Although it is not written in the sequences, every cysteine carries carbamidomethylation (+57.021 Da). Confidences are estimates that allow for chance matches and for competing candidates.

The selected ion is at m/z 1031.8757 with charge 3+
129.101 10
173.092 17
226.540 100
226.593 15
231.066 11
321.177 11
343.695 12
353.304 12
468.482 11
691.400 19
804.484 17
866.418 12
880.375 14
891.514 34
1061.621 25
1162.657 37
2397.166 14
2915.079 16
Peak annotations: 321.177 (y3), 691.400 (y7), 804.484 (y8), 891.514 (y9), 1061.621 (y11), 173.092 (b2), 129.101 (y1-H2O)
Likeliest peptide: TAVENYWNTEKPTAAAAITGISIGTLVSSK 0.60; alternatively anything else 0.40

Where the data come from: The specimen is from Fervidobacterium changbaicum. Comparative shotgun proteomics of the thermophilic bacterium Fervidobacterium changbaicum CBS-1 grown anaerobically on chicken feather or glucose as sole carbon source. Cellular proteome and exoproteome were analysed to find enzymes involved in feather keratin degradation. The sample: strain: CBS-1; genome: CP026721. Enzyme used for proteolysis: trypsin. Instrument = Orbitrap Exploris 480.